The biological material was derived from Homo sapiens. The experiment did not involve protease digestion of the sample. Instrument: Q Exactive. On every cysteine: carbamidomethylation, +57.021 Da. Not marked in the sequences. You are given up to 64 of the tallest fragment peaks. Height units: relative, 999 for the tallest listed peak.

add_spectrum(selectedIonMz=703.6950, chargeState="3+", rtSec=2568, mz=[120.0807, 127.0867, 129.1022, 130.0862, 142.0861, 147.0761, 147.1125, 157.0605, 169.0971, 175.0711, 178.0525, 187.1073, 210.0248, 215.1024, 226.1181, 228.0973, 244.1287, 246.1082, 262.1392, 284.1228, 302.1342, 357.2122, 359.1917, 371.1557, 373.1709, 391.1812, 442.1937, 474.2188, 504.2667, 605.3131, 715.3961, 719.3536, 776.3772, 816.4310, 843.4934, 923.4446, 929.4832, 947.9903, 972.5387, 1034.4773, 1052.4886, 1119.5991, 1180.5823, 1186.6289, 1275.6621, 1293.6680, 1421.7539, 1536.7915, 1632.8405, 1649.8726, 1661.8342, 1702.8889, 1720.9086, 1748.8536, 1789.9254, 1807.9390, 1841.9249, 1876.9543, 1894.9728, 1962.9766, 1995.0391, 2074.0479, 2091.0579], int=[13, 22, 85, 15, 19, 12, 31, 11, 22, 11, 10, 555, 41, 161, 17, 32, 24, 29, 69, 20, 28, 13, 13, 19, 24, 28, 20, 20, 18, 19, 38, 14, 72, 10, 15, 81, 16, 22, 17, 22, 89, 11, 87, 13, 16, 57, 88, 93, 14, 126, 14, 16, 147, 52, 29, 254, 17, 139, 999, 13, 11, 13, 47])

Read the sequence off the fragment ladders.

The precursor is at m/z 703.6950, its charge is 3+, and its neutral mass is 2108.063 Da.

y series, C-terminal end first, starting from the mass of water plus a proton (19.018):
y1 147.1125: +128.0947 = K
y2 262.1392: +115.0267 = D
y3 391.1812: +129.0420 = E
y4 504.2667: +113.0855 = L/I
y5 605.3131: +101.0464 = T
y6 719.3536: +114.0405 = N
y7 776.3772: +57.0236 = G
y8 923.4446: +147.0674 = F
y9 1052.4886: +129.0440 = E
y10 1180.5823: +128.0937 = K
y11 1293.6680: +113.0857 = L/I
y12 1421.7539: +128.0859 = K
y13 1536.7915: +115.0376 = D
y14 1649.8726: +113.0811 = L/I
y15 1720.9086: +71.0360 = A
y16 1807.9390: +87.0304 = S
y17 1894.9728: +87.0338 = S
MH+ - last y ion: 214.10 = a gap that may be D + V (this step gives no order)

We read the b series from the N-terminus, starting from a proton (1.007):
b2 215.1024: +214.0951 = a gap that may be D + V (this step gives no order)
b3 302.1342: +87.0318 = S
b? 1186.6289: +884.4947 = an unread stretch
b? 1962.9766: +776.3477 = an unread stretch
Gap from the last b ion to MH+ - H2O: 128.08 = K

That gives (214.0951 Da)SSALDKLKEFGNTLEDK; these steps do not settle the rest. Leu and Ile weigh the same, so both are written L.

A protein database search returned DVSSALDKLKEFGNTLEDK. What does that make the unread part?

The gap of 214.0951 is DV, calculated 214.095.
The peptide's calculated mass is 2108.064 Da.

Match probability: 0.99
Matched peaks: 120.0807 (imm. F) | 129.1022 (y1-H2O) | 130.0862 (y1-NH3) | 147.0761 (SS-CO internal) | 147.1125 (y1) | 157.0605 (SS-H2O internal) | 175.0711 (SS internal) | 187.1073 (a2) | 215.1024 (b2) | 228.0973 (SSA-H2O internal) | 244.1287 (y2-H2O) | 246.1082 (SSA internal) | 262.1392 (y2) | 284.1228 (b3-H2O) | 302.1342 (b3) | 357.2122 (LDK internal) | 359.1917 (SSAL internal) | 371.1557 (b4-H2O) | 373.1709 (y3-H2O) | 391.1812 (y3) | 442.1937 (b5-H2O) | 504.2667 (y4) | 605.3131 (y5) | 719.3536 (y6) | 776.3772 (y7) | 816.4310 (y14-H2O²⁺) | 923.4446 (y8) | 947.9903 (y17²⁺) | 1034.4773 (y9-H2O) | 1052.4886 (y9) | 1180.5823 (y10) | 1186.6289 (b11) | 1275.6621 (y11-H2O) | 1293.6680 (y11) | 1421.7539 (y12) | 1536.7915 (y13) | 1632.8405 (y14-NH3) | 1649.8726 (y14) | 1702.8889 (y15-H2O) | 1720.9086 (y15) | 1789.9254 (y16-H2O) | 1807.9390 (y16) | 1876.9543 (y17-H2O) | 1894.9728 (y17) | 1962.9766 (b18)